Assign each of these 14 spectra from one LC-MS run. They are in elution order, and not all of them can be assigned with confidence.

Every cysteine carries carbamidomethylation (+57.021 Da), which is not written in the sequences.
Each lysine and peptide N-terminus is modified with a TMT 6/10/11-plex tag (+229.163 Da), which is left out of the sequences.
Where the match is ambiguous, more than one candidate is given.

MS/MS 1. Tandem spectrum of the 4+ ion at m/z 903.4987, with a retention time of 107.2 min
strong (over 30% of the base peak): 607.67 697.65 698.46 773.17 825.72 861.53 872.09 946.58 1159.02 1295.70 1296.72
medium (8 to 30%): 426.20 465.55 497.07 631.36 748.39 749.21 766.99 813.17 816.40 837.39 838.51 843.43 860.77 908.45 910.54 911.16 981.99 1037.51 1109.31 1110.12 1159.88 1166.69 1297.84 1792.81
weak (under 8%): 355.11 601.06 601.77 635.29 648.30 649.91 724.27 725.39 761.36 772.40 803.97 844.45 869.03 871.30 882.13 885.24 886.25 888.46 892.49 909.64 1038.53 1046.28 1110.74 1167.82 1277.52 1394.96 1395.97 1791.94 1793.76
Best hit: M[Oxidation]YALLAEEEPQEAAPVQTPPKPVAAEK 99%
Assigned peaks: 843.43 [y6+], 601.06 [y7++], 1394.96 [y9+], 748.39 [y10++], 910.54 [y13++], 607.67 [y13+++], 631.36 [y14+++], 981.99 [y15++], 1046.28 [y16++], 1159.02 [y18++], 773.17 [y18+++], 724.27 [b4+], 837.39 [b5+], 908.45 [b6+], 1037.51 [b7+], 1166.69 [b8+], 1295.70 [b9+], 860.77 [b13++], 1791.94 [b14+], 1109.31 [b18++], 766.99 [y18-H2O+++], 1277.52 [b9-H2O+], 697.65 [y16+++ or y9++], 838.51 [b5+ 13C], 844.45 [y6+ 13C], 909.64 [b6+ 13C], 1167.82 [b8+ 13C], 1296.72 [b9+ 13C], 1395.97 [y9+ 13C], 1792.81 [b14+ 13C]

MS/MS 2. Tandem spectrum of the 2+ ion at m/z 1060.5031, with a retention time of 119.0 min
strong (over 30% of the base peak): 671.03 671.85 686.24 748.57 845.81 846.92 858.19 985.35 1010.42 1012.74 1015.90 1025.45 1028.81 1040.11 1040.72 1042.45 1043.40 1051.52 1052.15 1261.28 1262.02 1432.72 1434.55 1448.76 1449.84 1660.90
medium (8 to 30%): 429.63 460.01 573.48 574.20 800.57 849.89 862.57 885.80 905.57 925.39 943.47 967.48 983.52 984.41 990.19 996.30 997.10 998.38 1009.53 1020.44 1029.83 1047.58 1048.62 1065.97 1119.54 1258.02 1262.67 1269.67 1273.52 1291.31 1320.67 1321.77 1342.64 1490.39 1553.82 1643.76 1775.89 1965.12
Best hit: DDLLNSNAN[Deamidated]FDYGEFR 30% / DDLLNSNANFDYGEFR picked at isotope +1 30% / DDLLNSN[Deamidated]ANFDYGEFR 10%
The extra dalton could be deamidation or an isotope peak.
Assigned peaks for the first candidate: 671.03 [y5+], 1119.54 [y9+], 1320.67 [y11+], 1434.55 [y12+], 1660.90 [y14+], 1775.89 [y15+], 460.01 [b2+], 573.48 [b3+], 686.24 [b4+], 800.57 [b5+], 1449.84 [b11+], 1643.76 [y14-NH3+], 983.52 [b7-H2O+], 984.41 [b7-NH3+], 1051.52 [precursor-H2O++], 1321.77 [y11+ 13C]

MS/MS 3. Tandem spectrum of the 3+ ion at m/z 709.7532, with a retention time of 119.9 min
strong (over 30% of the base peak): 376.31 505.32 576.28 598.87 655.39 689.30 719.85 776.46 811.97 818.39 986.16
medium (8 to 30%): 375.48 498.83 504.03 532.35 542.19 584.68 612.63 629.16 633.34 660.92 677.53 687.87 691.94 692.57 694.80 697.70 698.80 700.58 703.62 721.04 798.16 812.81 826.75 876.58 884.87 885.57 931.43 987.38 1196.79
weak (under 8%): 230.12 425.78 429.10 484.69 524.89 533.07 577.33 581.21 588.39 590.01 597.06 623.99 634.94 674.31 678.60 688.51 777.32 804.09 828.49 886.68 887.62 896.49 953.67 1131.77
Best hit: ELRPAAQ[Deamidated]SILELAEK 90%
Assigned peaks: 376.31 [y1+], 505.32 [y2+], 576.28 [y3+], 689.30 [y4+], 818.39 [y5+], 931.43 [y6+], 1131.77 [y8+], 828.49 [y13++], 884.87 [y14++], 498.83 [b7++], 542.19 [b8++], 1196.79 [b9+], 598.87 [b9++], 655.39 [b10++], 719.85 [b11++], 776.46 [b12++], 811.97 [b13++], 876.58 [b14++], 577.33 [y3+ 13C]

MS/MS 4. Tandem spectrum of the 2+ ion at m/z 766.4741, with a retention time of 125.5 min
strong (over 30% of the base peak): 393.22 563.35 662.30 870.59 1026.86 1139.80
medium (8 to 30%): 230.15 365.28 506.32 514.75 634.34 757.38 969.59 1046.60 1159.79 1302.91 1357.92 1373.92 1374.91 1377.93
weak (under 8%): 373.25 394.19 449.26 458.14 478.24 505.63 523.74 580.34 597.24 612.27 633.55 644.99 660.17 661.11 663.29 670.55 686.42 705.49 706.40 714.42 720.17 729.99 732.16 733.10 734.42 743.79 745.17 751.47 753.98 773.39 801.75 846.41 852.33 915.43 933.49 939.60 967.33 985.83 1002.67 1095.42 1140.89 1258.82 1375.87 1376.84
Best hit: YLGVPSSLIVVR 99%
Assigned peaks: 373.25 [y3+], 686.42 [y6+], 870.59 [y8+], 969.59 [y9+], 1026.86 [y10+], 1139.80 [y11+], 393.22 [b1+], 506.32 [b2+], 563.35 [b3+], 662.30 [b4+], 846.41 [b6+], 933.49 [b7+], 1046.60 [b8+], 1159.79 [b9+], 1258.82 [b10+], 1357.92 [b11+], 915.43 [b7-H2O+], 365.28 [a1+], 478.24 [a2+], 634.34 [a4+], 757.38 [precursor-H2O++], 394.19 [b1+ 13C], 663.29 [b4+ 13C], 1140.89 [y11+ 13C]

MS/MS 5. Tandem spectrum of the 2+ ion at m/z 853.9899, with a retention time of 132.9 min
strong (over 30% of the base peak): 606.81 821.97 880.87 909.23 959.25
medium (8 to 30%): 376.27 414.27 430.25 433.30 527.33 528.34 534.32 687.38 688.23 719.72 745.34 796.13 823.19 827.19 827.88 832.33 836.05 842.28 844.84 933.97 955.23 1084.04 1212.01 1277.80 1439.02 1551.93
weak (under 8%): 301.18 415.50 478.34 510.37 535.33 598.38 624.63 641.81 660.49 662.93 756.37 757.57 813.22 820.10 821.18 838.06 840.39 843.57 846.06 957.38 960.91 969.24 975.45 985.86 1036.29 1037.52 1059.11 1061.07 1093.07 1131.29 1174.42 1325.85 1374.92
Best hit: SIPAM[Oxidation]PLQELILH 99%
Assigned peaks: 433.30 [y7++], 1277.80 [y11+], 430.25 [b2+], 527.33 [b3+], 598.38 [b4+], 745.34 [b5+], 842.28 [b6+], 1325.85 [b10+], 1439.02 [b11+], 1551.93 [b12+], 844.84 [precursor-H2O++]

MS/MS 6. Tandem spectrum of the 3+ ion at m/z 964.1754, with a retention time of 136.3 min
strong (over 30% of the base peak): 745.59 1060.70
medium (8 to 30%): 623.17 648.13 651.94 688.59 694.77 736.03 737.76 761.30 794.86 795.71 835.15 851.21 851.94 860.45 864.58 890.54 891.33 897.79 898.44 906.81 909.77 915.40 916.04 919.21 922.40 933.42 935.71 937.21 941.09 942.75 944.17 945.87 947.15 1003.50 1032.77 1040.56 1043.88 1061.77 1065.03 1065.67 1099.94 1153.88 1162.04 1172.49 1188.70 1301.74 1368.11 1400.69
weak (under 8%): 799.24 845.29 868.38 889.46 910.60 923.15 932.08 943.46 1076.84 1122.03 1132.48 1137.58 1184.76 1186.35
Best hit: AEKEESLEDVLQGLELEETGGR picked at isotope +1 99%
Assigned peaks: 761.30 [y7+], 890.54 [y8+], 1003.50 [y9+], 1060.70 [y10+], 1188.70 [y11+], 1301.74 [y12+], 1400.69 [y13+], 1132.48 [b6+], 745.59 [b9++], 851.94 [b11++], 944.17 [b13++], 1065.03 [b15++], 1122.03 [b16++], 1186.35 [b17++], 1061.77 [y10+ 13C]

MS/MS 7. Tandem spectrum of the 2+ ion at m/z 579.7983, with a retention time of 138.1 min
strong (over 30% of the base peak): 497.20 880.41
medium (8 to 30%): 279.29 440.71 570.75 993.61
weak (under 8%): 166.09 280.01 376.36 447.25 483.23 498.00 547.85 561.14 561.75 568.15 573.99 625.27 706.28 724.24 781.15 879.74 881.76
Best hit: DDTYGVLF 99%
Assigned peaks: 166.09 [y1+], 279.29 [y2+], 724.24 [b4+], 781.15 [b5+], 880.41 [b6+], 993.61 [b7+], 706.28 [b4-H2O+], 570.75 [precursor-H2O++]

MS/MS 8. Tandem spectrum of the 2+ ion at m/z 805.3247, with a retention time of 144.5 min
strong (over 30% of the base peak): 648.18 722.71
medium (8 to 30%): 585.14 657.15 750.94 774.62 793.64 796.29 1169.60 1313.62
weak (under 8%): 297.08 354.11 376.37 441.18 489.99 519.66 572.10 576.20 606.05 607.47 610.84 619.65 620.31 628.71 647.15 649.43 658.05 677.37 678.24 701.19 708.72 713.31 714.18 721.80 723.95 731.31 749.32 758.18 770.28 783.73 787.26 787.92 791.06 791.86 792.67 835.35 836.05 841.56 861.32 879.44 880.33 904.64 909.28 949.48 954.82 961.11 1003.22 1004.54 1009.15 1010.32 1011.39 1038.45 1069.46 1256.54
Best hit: ICDMCEMSGMF 90%
Assigned peaks: 297.08 [y2+], 441.18 [y4+], 749.32 [b4+], 909.28 [b5+], 1038.45 [b6+], 1169.60 [b7+], 1256.54 [b8+], 1313.62 [b9+], 796.29 [precursor-H2O++]

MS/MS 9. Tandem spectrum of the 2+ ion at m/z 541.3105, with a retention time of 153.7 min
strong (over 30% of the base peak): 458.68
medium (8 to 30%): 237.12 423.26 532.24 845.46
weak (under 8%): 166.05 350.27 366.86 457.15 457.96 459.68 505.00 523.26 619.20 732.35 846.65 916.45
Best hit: YPELLAF 99%
Assigned peaks: 166.05 [y1+], 237.12 [y2+], 350.27 [y3+], 619.20 [b3+], 732.35 [b4+], 845.46 [b5+], 916.45 [b6+], 532.24 [precursor-H2O++], 846.65 [b5+ 13C]

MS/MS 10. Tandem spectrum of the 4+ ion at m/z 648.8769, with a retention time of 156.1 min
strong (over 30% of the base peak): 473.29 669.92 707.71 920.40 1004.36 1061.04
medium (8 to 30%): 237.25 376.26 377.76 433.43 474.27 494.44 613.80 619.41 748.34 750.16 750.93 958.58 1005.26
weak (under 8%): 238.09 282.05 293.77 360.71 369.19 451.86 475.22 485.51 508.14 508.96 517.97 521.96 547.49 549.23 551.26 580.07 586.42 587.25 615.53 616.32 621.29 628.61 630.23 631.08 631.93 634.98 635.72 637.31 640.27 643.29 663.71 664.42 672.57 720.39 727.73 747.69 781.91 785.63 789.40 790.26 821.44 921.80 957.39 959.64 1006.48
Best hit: IDMEALQEALRPLEPALPK 90%
Assigned peaks: 376.26 [y1+], 473.29 [y2+], 237.25 [y2++], 586.42 [y3+], 377.76 [y5++], 789.40 [b5+], 920.40 [b14++], 1004.36 [b16++], 1061.04 [b17++], 474.27 [y2+ 13C], 587.25 [y3+ 13C], 790.26 [b5+ 13C]

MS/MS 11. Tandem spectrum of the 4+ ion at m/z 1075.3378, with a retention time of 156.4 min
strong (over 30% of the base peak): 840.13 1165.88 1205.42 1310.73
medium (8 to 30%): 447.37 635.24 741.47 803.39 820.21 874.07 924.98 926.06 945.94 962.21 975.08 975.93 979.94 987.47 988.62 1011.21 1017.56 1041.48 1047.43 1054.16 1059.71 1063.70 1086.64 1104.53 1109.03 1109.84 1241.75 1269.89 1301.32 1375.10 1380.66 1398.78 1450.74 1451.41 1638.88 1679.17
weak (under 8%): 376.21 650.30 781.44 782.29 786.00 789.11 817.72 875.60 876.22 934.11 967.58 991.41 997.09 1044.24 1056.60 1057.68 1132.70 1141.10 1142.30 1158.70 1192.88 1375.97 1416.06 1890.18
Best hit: KIPGATTAAPDSAPLVTDDEPLPPDVLAVLAEEEQLR picked at isotope +1 90%
Assigned peaks: 803.39 [y6+], 987.47 [y8+], 1086.64 [y9+], 840.13 [y15++], 1269.89 [b9+], 741.47 [b11++], 975.08 [b16++], 1141.10 [b19++], 1205.42 [b20++], 1109.84 [b7-H2O+], 1301.32 [b22-H2O++], 1241.75 [a9+]

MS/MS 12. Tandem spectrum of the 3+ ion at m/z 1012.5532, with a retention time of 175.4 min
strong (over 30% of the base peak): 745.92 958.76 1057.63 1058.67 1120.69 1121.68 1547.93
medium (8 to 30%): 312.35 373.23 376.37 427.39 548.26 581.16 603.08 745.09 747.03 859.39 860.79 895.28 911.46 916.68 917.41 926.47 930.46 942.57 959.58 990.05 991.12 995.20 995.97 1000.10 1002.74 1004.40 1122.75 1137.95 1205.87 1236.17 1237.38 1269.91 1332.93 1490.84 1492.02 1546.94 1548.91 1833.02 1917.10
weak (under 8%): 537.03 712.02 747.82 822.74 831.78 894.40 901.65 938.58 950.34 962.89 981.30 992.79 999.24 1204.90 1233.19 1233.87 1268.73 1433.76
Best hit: FTASEELLPLTDPGMFPVVTIDGK 90%
Assigned peaks: 376.37 [y1+], 548.26 [y3+], 1057.63 [y8+], 1204.90 [y9+], 603.08 [y9++], 745.92 [y12++], 958.76 [y16++], 894.40 [b6+], 1120.69 [b8+], 1546.94 [b12+], 822.74 [b13++], 916.68 [b15++], 990.05 [b16++], 1137.95 [b19++], 942.57 [y7-H2O+], 981.30 [b16-H2O++], 1058.67 [y8+ 13C]

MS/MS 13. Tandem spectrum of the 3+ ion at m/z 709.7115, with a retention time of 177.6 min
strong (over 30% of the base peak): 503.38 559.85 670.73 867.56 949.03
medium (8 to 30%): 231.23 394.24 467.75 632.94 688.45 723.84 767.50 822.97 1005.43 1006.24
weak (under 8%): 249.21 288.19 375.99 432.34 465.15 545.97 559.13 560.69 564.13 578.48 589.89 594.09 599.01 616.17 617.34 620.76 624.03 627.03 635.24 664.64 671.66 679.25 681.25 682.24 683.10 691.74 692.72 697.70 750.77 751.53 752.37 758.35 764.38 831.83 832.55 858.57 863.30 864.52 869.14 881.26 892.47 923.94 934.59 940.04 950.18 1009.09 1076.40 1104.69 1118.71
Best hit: FQSSAIAALQEASEAYLV 90%
Assigned peaks: 231.23 [y2+], 394.24 [y3+], 465.15 [y4+], 594.09 [y5+], 681.25 [y6+], 752.37 [y7+], 881.26 [y8+], 679.25 [b4+], 934.59 [b7+], 467.75 [b7++], 503.38 [b8++], 1118.71 [b9+], 559.85 [b9++], 688.45 [b11++], 723.84 [b12++], 767.50 [b13++], 831.83 [b14++], 867.56 [b15++], 949.03 [b16++], 822.97 [b14-H2O++], 1005.43 [b8+ or b17++], 682.24 [y6+ 13C]

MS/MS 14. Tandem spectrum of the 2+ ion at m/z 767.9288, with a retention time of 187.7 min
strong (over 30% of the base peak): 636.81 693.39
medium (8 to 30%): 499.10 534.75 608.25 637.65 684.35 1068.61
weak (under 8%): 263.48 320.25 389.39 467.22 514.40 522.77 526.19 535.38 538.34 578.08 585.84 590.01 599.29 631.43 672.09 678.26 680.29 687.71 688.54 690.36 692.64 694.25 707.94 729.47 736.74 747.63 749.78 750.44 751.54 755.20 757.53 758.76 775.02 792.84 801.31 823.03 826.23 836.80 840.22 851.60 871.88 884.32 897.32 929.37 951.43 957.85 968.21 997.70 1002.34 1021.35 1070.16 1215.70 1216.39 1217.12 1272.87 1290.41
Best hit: NAVAVAELAFGLM 90%
Assigned peaks: 320.25 [y3+], 467.22 [y4+], 538.34 [y5+], 514.40 [b3+], 684.35 [b5+], 997.70 [b8+], 1068.61 [b9+], 1215.70 [b10+], 1272.87 [b11+]

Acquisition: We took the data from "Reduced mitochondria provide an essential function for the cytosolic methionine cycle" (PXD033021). The sample under study is from Paratrimastix pyriformis. Sample conditions: material: cells; tmt channels: differential centrifugation subcellular fractions (LOPIT). The proteins had been digested by trypsin. The instrument was Orbitrap Fusion, and the fragmentation method was CID. Fragment tolerance: 0.5 m/z.